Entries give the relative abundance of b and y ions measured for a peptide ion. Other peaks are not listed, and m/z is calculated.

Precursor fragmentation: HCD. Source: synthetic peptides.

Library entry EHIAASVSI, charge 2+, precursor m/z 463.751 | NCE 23
{132.102, 390} "y1"
{219.134, 999} "y2"
{267.109, 46} "b2"
{305.153, 7} "b6++"
{318.202, 18} "y3"
{354.687, 42} "b7++"
{380.193, 97} "b3"
{398.203, 132} "b8++"
{405.234, 9} "y4"
{451.230, 62} "b4"
{476.271, 5} "y5"
{522.267, 199} "b5"
{609.299, 240} "b6"
{708.367, 315} "b7"
{795.400, 411} "b8"

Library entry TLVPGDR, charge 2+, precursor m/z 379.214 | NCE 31
{175.119, 162} "y1"
{215.139, 602} "b2"
{222.614, 157} "y4++"
{272.148, 15} "y5++"
{290.146, 7} "y2"
{314.207, 23} "b3"
{347.167, 35} "y3"
{444.220, 999} "y4"
{543.289, 375} "y5"
{656.373, 16} "y6"

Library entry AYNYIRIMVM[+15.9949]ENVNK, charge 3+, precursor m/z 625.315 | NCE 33
{147.113, 518} "y1"
{235.108, 452} "b2"
{261.156, 726} "y2"
{349.151, 273} "b3"
{360.224, 61} "y3"
{391.203, 48} "b6++"
{474.267, 194} "y4"
{603.310, 182} "y5"
{681.865, 325} "y11++"
{750.345, 178} "y6"
{763.397, 407} "y12++"
{781.399, 46} "b6"
{820.418, 999} "y13++"
{849.413, 153} "y7"
{894.483, 64} "b7"
{1025.524, 113} "b8"

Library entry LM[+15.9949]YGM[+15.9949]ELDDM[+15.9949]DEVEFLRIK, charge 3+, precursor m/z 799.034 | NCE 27
{147.113, 39} "y1"
{260.197, 34} "y2"
{261.127, 481} "b2"
{338.729, 13} "y5++"
{403.250, 34} "y6++"
{416.298, 103} "y3"
{424.190, 78} "b3"
{452.784, 35} "y7++"
{481.212, 27} "b4"
{517.306, 41} "y8++"
{529.382, 90} "y4"
{574.819, 16} "y9++"
{628.247, 30} "b5"
{648.337, 60} "y10++"
{676.450, 177} "y5"
{705.850, 70} "y11++"
{757.290, 55} "b6"
{763.364, 112} "y12++"
{805.493, 324} "y6"
{819.906, 118} "y13++"
{870.374, 46} "b7"
{884.427, 143} "y14++"
{904.561, 166} "y7"
{957.945, 116} "y15++"
{985.401, 32} "b8"
{986.456, 394} "y16++"
{1033.604, 105} "y8"
{1067.987, 999} "y17++"
{1100.427, 32} "b9"
{1141.505, 47} "y18++"
{1148.631, 78} "y9"
{1295.666, 60} "y10"
{1410.693, 67} "y11"
{1491.532, 20} "b12"
{1525.720, 42} "y12"
{1638.804, 18} "y13"

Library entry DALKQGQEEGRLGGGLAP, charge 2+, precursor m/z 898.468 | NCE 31
{116.071, 144} "y1"
{187.071, 188} "b2"
{187.108, 125} "y2"
{300.155, 175} "b3"
{428.250, 65} "b4"
{556.309, 437} "b5"
{691.855, 96} "b13++"
{748.894, 588} "y15++"
{797.463, 164} "y9"
{805.418, 490} "b16++"
{805.436, 490} "y16++"
{840.937, 999} "b17++"
{840.955, 999} "y17++"
{926.505, 138} "y10"
{1055.548, 194} "y11"
{1183.607, 59} "y12"
{1240.628, 545} "y13"
{1368.687, 357} "y14"

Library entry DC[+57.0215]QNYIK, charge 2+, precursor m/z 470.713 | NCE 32
{147.113, 999} "y1"
{260.197, 399} "y2"
{276.065, 420} "b2"
{404.123, 82} "b3"
{413.200, 208} "y6++"
{423.260, 235} "y3"
{518.166, 149} "b4"
{537.303, 460} "y4"
{665.362, 681} "y5"
{681.230, 196} "b5"
{825.392, 37} "y6"

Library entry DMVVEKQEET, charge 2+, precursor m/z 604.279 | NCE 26
{120.066, 208} "y1"
{247.075, 999} "b2"
{249.108, 44} "y2"
{346.143, 680} "b3"
{378.151, 12} "y3"
{431.711, 26} "y7++"
{445.212, 136} "b4"
{480.229, 32} "b8++"
{481.245, 83} "y8++"
{506.209, 37} "y4"
{544.750, 33} "b9++"
{546.766, 6} "y9++"
{574.254, 51} "b5"
{634.304, 170} "y5"
{702.349, 15} "b6"
{763.347, 470} "y6"
{830.408, 61} "b7"
{862.415, 828} "y7"
{959.450, 181} "b8"
{961.484, 317} "y8"
{1088.493, 142} "b9"

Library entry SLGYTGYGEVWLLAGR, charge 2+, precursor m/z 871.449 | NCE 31
{175.119, 64} "y1"
{201.123, 243} "b2"
{232.140, 120} "y2"
{258.145, 346} "b3"
{303.178, 182} "y3"
{416.262, 171} "y4"
{421.208, 38} "b4"
{529.346, 153} "y5"
{715.425, 324} "y6"
{814.493, 235} "y7"
{943.536, 169} "y8"
{1000.557, 719} "y9"
{1163.621, 308} "y10"
{1220.642, 888} "y11"
{1321.690, 999} "y12"
{1484.753, 37} "y13"
{1541.775, 236} "y14"

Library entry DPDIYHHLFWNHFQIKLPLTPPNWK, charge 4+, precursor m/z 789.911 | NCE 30
{147.113, 116} "y1"
{213.087, 52} "b2"
{321.174, 46} "y5++"
{328.114, 360} "b3"
{333.192, 29} "y2"
{441.198, 56} "b4"
{442.208, 38} "b10+++"
{476.766, 325} "y8++"
{533.308, 37} "y9++"
{544.288, 187} "y4"
{569.769, 42} "b9++"
{604.261, 33} "b5"
{641.341, 999} "y5"
{735.706, 124} "b17+++"
{741.320, 95} "b6"
{742.388, 502} "y6"
{788.360, 54} "b12++"
{806.107, 45} "y19+++"
{855.472, 119} "y7"
{861.894, 38} "b13++"
{878.379, 42} "b7"
{925.924, 306} "b14++"
{952.525, 714} "y8"
{982.466, 260} "b15++"
{991.463, 40} "b8"
{1014.536, 39} "y24+++"
{1065.609, 97} "y9"
{1103.055, 86} "b17++"
{1208.657, 40} "y19++"

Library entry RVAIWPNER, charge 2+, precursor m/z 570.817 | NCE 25
{175.119, 999} "y1"
{256.177, 58} "b2"
{327.214, 53} "b3"
{440.298, 186} "b4"
{483.761, 56} "b8++"
{515.257, 156} "y4"
{626.377, 717} "b5"
{701.337, 163} "y5"
{814.421, 43} "y6"
{837.473, 101} "b7"
{885.458, 169} "y7"
{966.516, 731} "b8"
{984.526, 429} "y8"

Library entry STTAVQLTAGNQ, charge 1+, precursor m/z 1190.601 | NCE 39
{147.076, 266} "y1"
{189.087, 200} "b2"
{261.119, 225} "y2"
{290.135, 329} "b3"
{318.141, 93} "y3"
{361.172, 999} "b4"
{389.178, 58} "y4"
{460.240, 297} "b5"
{490.226, 51} "y5"
{588.299, 48} "b6"
{701.383, 28} "b7"

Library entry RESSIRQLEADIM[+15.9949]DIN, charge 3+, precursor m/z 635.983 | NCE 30
{133.061, 216} "y1"
{246.145, 33} "y2"
{286.151, 4} "b2"
{361.172, 6} "y3"
{365.204, 4} "b6++"
{429.233, 12} "b7++"
{485.775, 19} "b8++"
{550.296, 63} "b9++"
{585.815, 45} "b10++"
{643.328, 503} "b11++"
{699.870, 402} "b12++"
{773.388, 208} "b13++"
{830.902, 999} "b14++"
{887.444, 127} "b15++"

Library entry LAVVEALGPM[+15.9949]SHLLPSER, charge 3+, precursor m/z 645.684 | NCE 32
{175.119, 164} "y1"
{185.128, 846} "b2"
{284.197, 583} "b3"
{383.265, 80} "b4"
{391.194, 43} "y3"
{426.240, 49} "y7++"
{469.756, 27} "y8++"
{488.246, 936} "y4"
{512.308, 45} "b5"
{583.345, 83} "b6"
{591.800, 386} "y10++"
{601.330, 347} "y5"
{620.311, 999} "y11++"
{667.860, 31} "b13++"
{676.853, 413} "y12++"
{712.372, 478} "y13++"
{714.414, 225} "y6"
{776.893, 491} "y14++"
{826.427, 310} "y15++"
{851.473, 142} "y7"
{875.961, 50} "y16++"
{911.480, 30} "y17++"
{938.505, 146} "y8"
{1085.541, 22} "y9"
{1182.594, 57} "y10"
{1239.615, 127} "y11"
{1352.699, 17} "y12"

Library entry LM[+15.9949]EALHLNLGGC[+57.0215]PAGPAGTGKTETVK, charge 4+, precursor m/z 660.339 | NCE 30
{147.113, 195} "y1"
{246.181, 42} "y2"
{261.127, 169} "b2"
{347.229, 48} "y3"
{356.178, 89} "b6++"
{390.169, 54} "b3"
{412.720, 31} "b7++"
{432.245, 27} "y8++"
{438.574, 184} "y14+++"
{460.756, 43} "y9++"
{461.206, 41} "b4"
{469.742, 175} "b8++"
{491.917, 64} "y15+++"
{496.275, 30} "y10++"
{526.284, 81} "b9++"
{544.801, 281} "y11++"
{554.795, 66} "b10++"
{573.312, 347} "y12++"
{577.319, 73} "y5"
{583.305, 108} "b11++"
{608.830, 100} "y13++"
{643.335, 80} "y20+++"
{657.357, 999} "y14++"
{663.321, 162} "b12++"
{711.349, 97} "b6"
{737.372, 88} "y15++"
{747.366, 54} "b14++"
{750.395, 62} "y23+++"
{762.436, 94} "y7"
{765.883, 86} "y16++"
{793.409, 258} "y24+++"
{794.393, 397} "y17++"
{824.433, 87} "b7"
{831.414, 41} "b25+++"
{842.421, 137} "y25+++"
{850.935, 64} "y18++"
{859.921, 41} "b17++"
{907.957, 56} "y19++"
{920.505, 131} "y9"
{938.476, 72} "b8"
{964.499, 77} "y20++"
{991.542, 56} "y10"
{1051.560, 61} "b9"
{1088.595, 98} "y11"
{1145.616, 110} "y12"
{1165.603, 56} "b11"
{1325.634, 44} "b12"